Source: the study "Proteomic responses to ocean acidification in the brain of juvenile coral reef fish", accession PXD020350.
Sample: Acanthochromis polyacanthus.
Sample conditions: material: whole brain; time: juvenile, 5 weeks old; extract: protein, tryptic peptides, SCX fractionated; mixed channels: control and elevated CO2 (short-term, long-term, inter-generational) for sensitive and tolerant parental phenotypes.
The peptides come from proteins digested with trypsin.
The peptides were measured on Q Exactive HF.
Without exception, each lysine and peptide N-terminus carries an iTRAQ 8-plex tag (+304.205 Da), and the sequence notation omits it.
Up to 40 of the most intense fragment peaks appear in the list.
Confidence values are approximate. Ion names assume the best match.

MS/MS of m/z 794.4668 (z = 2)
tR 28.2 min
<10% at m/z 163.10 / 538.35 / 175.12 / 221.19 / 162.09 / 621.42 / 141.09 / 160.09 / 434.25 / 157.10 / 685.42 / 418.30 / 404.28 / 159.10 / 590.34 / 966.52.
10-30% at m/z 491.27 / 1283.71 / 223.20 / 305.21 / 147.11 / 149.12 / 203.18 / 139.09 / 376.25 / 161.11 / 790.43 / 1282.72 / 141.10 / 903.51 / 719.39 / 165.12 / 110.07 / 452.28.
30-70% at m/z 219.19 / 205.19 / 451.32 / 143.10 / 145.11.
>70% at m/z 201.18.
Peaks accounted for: 451.32 [y1 +K] | 538.35 [y2 +S] | 685.42 [y3 +F] | 376.25 [b1 +A] | 491.27 [b2 +D] | 590.34 [b3 +V] | 719.39 [b4 +E] | 790.43 [b5 +A] | 903.51 [b6 +I] | 305.21 [whole tag]
Sequences that fit:
1) ADVEAIFSK | 99%
Theoretical neutral mass: 1586.9129 Da | Error: +3.8 ppm | Bond coverage: 8 of 8 | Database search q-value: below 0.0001 | Measured neutral mass: 1586.919 Da | Order not fixed by the main ion series: none